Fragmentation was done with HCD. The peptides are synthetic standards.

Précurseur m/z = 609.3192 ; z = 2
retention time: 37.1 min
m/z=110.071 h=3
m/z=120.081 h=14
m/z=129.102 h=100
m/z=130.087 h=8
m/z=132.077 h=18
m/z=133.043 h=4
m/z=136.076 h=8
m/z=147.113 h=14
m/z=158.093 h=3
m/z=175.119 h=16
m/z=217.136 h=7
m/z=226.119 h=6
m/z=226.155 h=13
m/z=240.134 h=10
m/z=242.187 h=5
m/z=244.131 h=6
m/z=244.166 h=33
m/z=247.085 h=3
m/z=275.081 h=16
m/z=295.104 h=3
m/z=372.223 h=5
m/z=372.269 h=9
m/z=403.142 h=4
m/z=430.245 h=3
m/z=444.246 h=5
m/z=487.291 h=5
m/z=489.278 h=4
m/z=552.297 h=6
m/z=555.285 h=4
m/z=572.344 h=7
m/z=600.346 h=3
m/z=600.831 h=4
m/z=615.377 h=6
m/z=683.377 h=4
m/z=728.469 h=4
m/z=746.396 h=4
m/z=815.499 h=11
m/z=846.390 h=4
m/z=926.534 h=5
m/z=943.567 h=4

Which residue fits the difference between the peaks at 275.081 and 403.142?
Here the gap is 128.061, a match for glutamine (Q) with its residue mass of 128.059.

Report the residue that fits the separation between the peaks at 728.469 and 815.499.
A difference of 87.030 is observed; it matches serine (S), residue mass 87.032.

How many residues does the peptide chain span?
Residue count: 10.

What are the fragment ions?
{"y1+": 147.113, "y2+": 244.166, "y4+": 487.291, "y5+": 615.377, "y6+": 728.469, "y7+": 815.499, "y8+": 943.567, "y9++": 552.297, "b2+": 275.081, "b3+": 403.142, "b7+": 846.390, "y1-H2O+": 129.102, "y1-NH3+": 130.087, "y2-H2O+": 226.155, "y8-NH3+": 926.534, "a2+": 247.085, "internal KDK": 372.223, "internal SLKD": 444.246, "Imm-C(cam)": 133.043}

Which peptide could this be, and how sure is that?
NC[Carbamidomethyl]QSLKDKPK
Reliability: 0.99

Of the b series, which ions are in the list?
b2, b3 and b7.